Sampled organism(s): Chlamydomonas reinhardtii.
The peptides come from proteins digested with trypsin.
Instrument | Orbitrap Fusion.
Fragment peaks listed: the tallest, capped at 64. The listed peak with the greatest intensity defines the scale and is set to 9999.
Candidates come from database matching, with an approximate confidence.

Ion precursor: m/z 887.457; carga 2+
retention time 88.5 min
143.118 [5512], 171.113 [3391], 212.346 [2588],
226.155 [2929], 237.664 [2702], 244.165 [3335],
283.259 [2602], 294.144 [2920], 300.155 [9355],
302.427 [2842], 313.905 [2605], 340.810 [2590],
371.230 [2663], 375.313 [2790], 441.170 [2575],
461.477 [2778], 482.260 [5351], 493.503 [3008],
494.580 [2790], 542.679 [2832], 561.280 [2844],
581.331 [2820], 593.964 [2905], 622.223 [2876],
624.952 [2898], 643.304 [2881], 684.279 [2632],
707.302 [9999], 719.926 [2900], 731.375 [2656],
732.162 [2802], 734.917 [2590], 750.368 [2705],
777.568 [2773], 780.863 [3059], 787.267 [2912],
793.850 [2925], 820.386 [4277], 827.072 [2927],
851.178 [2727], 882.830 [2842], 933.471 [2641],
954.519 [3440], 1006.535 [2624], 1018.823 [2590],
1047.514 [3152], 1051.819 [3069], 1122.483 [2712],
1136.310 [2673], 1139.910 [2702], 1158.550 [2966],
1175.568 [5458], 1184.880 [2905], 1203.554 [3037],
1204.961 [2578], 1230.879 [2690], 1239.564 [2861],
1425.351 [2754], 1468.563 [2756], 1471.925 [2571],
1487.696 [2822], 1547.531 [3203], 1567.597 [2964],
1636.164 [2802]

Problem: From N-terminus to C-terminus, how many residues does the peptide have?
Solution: It has 17 residues.

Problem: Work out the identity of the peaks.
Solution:
a2	143.12
b2	171.11
y2-H2O	226.16
y2	244.17
b3	300.16
int. LIGS	371.23
b5-H2O	482.26
b6-H2O	581.33
y7-CH4SO	643.30
y7	707.30
y8	820.39
y9	933.47
b9	954.52
y10	1047.51
y11-NH3	1158.55
y11	1175.57

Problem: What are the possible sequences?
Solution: AVEVTVQNLIGSGM[Oxidation]DPK [99%]

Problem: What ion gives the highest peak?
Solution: At m/z 707.302: y7, corresponding to the last 7 residues (GSGMDPK), charge 1+.